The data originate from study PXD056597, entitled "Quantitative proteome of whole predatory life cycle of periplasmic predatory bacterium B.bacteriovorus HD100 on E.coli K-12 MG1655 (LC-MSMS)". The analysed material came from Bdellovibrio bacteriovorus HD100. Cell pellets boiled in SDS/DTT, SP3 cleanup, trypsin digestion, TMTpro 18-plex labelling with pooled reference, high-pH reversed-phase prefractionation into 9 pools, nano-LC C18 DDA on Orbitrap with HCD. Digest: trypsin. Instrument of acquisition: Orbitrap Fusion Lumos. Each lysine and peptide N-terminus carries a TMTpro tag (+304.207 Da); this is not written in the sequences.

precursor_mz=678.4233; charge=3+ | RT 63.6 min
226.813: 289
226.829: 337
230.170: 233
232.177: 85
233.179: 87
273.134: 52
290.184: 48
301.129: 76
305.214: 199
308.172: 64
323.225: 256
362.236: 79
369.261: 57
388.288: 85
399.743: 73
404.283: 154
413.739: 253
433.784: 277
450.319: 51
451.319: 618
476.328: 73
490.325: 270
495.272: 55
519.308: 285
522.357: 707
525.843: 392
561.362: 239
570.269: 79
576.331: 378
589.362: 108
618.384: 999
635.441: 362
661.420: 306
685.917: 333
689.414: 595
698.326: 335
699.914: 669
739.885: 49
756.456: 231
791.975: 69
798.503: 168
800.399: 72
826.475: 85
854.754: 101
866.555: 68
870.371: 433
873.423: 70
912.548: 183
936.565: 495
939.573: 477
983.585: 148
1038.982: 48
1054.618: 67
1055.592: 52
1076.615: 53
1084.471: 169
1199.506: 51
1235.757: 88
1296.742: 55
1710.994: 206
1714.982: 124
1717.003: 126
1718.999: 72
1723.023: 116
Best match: KELAANYLAK [99%]
Molecular formula: C75[13C]21H160N16[15N]6O24
Calculated mass: 2032.2502 Da
Mass error: -1.1 ppm
Share of listed intensity explained: 44%
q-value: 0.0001
Organism: Bdellovibrio bacteriovorus
Measured neutral mass: 2032.248 Da
Annotation:
305.21: intact tag
369.26: b(1)^2
433.78: b(2)^2
451.32: y(1)
490.33: b(3)^2
522.36: y(2)
525.84: b(4)^2
561.36: b(5)^2
618.38: b(6)^2
635.44: y(3)
699.91: b(7)^2
756.46: b(8)^2
791.98: b(9)^2
798.50: y(4)
866.56: b(2)
912.55: y(5)
983.59: y(6)
1054.62: y(7)
1235.76: b(6)
1296.74: y(9)